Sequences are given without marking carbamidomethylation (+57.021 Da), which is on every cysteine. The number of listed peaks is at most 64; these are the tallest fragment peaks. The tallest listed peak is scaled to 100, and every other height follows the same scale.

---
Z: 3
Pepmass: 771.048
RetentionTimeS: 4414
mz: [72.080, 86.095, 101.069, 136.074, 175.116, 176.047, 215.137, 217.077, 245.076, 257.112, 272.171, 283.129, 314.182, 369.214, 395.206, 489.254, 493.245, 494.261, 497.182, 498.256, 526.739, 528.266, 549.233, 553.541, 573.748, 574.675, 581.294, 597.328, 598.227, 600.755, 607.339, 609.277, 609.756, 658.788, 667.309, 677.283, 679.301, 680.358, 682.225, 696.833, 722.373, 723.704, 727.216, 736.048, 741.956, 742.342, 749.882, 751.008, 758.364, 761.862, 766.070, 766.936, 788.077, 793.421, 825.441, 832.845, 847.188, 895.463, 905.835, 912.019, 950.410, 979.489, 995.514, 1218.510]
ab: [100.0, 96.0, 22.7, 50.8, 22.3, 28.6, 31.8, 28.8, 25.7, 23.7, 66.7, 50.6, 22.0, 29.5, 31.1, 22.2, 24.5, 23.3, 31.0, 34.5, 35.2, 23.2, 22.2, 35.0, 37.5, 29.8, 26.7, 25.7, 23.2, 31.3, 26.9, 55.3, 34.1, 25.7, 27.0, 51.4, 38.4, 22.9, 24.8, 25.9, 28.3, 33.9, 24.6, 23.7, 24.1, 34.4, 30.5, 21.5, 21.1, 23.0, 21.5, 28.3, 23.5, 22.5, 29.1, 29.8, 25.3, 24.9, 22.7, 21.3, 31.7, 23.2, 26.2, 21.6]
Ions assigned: y1 = 175.116; y3 = 395.206; y6 = 722.373; y7 = 793.421; y9 = 995.514; y9++ = 498.256; b9++ = 573.748; b11++ = 658.788; y9-H2O++ = 489.254; b10-NH3++ = 600.755; a2 = 215.137; Imm-V = 72.080; Imm-L/I = 86.095; Imm-Y = 136.074
Candidate: LEDRDECVEAVTTALDVGYR
Estimated probability: 0.90
Modified residues: only the fixed ones
Molecular formula: C96H155N27O37S
Theoretical neutral mass: 2310.0798 Da
Matched intensity: 28%
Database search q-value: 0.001
Precursor neutral mass: 2310.122 Da
Order not shown by the fragments: L1-E9, A10-V11, L15-V17, G18-Y19

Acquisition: The sample originates from Haloferax mediterranei ATCC 33500. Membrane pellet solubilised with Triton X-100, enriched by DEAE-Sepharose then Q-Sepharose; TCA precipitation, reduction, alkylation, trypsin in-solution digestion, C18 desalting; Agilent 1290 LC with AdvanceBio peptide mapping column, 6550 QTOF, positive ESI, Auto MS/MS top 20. Conditions of this sample: strain: R-4 (ATCC 33500); material: membrane fraction (detergent micelles); genotype: wild type; treatment: anaerobic with 50 mM nitrate (denitrifying); time: 6 days anaerobic incubation; medium: 20% salt water with 0.5% yeast extract; extract: Triton X-100 solubilised membrane proteins; method: reversed-phase peptide LC, positive ESI QTOF, Auto MS/MS. The digestion used trypsin. Fragmented using CID.